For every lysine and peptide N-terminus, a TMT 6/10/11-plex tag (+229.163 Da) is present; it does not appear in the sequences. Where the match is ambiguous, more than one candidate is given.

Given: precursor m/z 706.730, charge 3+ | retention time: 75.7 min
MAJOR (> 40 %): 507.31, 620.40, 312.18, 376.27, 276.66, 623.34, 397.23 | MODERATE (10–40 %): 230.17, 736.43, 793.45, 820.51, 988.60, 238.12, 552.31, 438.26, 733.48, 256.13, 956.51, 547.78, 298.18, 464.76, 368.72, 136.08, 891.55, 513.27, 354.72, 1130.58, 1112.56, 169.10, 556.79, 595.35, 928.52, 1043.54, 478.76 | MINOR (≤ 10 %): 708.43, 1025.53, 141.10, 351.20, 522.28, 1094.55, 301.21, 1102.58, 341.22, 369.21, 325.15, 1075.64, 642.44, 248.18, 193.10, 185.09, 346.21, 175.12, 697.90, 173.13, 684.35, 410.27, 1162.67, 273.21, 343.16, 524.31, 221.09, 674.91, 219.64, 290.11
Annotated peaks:
507.31: y2
620.40: y3
312.18: b4++
376.27: y1
276.66: b3++
623.34: b4
397.23: b6++
230.17: intact tag
736.43: b5
793.45: b6
820.51: y5
988.60: y7
238.12: int(SPA-H2O)
552.31: b3
438.26: b2
733.48: y4
256.13: int(SPA)
956.51: b7
368.72: b5++
136.08: imm(Y)
891.55: y6
513.27: b8-H2O++
1130.58: b9
1112.56: b9-H2O
169.10: int(PA)
556.79: b9-H2O++
595.35: a4
928.52: a7
1043.54: b8
478.76: b7++
708.43: a5
1025.53: b8-H2O
141.10: int(PA-CO)
522.28: b8++
301.21: b1
1102.58: a9
369.21: int(PASI)
1075.64: y8
193.10: int(GY-CO)
185.09: int(SP)
684.35: b12-H2O++
410.27: a2
1162.67: y9
273.21: a1
343.16: int(SSPA)
524.31: a3
221.09: int(GY)
219.64: b2++
Proposed peptide: AHNAIGYSSPASIIMK
Conf.: 99%
Modifications: only the fixed ones; Calculated monoisotopic mass: 2117.1709 Da; Matched intensity: 90%; Bonds covered: 15 of 15; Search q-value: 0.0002; Neutral mass: 2117.168 Da

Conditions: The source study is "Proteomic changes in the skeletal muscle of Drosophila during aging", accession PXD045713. Sample species: Drosophila melanogaster. Sample details: run type: fraction series; strain: w1118; material: thorax (skeletal muscle), male; mixed conditions: age 1 week and 8 weeks; fraction: 5. The protein sample was treated with trypsin for digestion. Fragmentation: HCD; instrument: Orbitrap Fusion.